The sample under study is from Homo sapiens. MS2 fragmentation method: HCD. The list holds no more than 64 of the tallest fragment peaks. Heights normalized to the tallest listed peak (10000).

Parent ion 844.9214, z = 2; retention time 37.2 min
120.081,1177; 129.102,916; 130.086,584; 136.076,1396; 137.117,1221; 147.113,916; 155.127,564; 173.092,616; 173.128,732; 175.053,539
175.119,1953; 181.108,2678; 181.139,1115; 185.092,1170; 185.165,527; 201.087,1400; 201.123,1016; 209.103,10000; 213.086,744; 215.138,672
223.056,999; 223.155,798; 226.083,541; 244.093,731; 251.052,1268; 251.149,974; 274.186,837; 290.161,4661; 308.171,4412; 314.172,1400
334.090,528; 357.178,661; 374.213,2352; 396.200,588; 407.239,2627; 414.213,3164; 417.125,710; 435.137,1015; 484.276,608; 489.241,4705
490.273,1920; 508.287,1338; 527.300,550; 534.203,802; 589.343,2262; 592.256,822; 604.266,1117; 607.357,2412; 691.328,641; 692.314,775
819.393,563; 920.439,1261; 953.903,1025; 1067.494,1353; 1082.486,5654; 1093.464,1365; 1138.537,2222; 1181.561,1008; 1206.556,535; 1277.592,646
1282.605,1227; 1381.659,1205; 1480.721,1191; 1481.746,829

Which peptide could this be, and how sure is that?
HAVVTVPAYFN[+0.9840]DAQR - very high

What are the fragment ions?
imm F (120.081), imm Y (136.076), int VT-CO (173.128), y1 (175.119), a2 (181.108), int VT (201.123), b2 (209.103), b3-H2O (290.161), b3 (308.171), y3 (374.213), b4 (407.239), y4 (489.241), b5-H2O (490.273), b5 (508.287), b6-H2O (589.343), y5 (604.266), b6 (607.357), y9 (1082.486), y10 (1181.561), y11 (1282.605), y12 (1381.659), y13 (1480.721)